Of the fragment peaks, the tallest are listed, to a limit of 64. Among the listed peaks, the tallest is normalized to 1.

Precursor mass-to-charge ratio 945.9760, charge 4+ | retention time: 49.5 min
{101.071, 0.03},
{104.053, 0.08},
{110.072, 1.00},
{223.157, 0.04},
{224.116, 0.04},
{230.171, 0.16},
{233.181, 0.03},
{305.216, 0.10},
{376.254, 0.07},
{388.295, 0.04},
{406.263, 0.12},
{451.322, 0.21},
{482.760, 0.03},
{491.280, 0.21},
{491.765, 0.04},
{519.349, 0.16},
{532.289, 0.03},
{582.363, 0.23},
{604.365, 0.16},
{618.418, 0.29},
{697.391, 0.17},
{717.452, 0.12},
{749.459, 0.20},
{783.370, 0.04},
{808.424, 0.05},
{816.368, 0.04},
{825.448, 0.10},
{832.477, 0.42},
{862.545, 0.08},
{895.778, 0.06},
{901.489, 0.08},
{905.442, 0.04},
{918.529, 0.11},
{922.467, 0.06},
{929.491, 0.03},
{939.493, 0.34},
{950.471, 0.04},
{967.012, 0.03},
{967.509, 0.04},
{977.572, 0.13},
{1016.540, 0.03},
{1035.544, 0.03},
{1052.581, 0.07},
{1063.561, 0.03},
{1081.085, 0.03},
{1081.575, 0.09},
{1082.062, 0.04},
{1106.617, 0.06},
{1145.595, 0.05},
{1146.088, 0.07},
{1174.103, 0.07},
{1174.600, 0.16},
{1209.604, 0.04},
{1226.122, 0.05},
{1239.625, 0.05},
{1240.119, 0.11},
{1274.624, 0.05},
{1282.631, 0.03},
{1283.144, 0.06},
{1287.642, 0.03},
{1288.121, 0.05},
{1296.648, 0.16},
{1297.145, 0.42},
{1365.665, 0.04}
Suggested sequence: [TMTpro]-TLVMLDEQGEQLDRVEEGMNHINQDMK[TMTpro] (90%)
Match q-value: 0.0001
Organism: Mus musculus
Neutral mass: 3779.875 Da
Annotated peaks: 451.32 (y1) | 582.36 (y2) | 697.39 (y3) | 825.45 (y4) | 939.49 (y5) | 1052.58 (y6) | 406.26 (b1) | 519.35 (b2) | 618.42 (b3) | 749.46 (b4) | 862.55 (b5) | 977.57 (b6) | 1106.62 (b7) | 967.01 (b14++) | 1016.54 (b15++) | 1145.60 (b17++) | 1174.10 (b18++) | 1239.63 (b19++) | 1296.65 (b20++) | 808.42 (y4-NH3) | 922.47 (y5-NH3) | 1035.54 (y6-NH3) | 1287.64 (b20-H2O++) | 1288.12 (b20-NH3++) | 101.07 (immonium Q) | 104.05 (immonium M) | 110.07 (immonium H) | 305.22 (intact tag) | 967.51 (b14++ 13C) | 1146.09 (b17++ 13C) | 1174.60 (b18++ 13C) | 1240.12 (b19++ 13C) | 1297.15 (b20++ 13C)

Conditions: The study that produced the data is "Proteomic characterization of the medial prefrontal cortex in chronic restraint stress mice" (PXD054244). The sample comes from Mus musculus. Sample conditions: material: medial prefrontal cortex. Peptides were produced with trypsin as the protease. Mass spectrometer used: Orbitrap Fusion Lumos.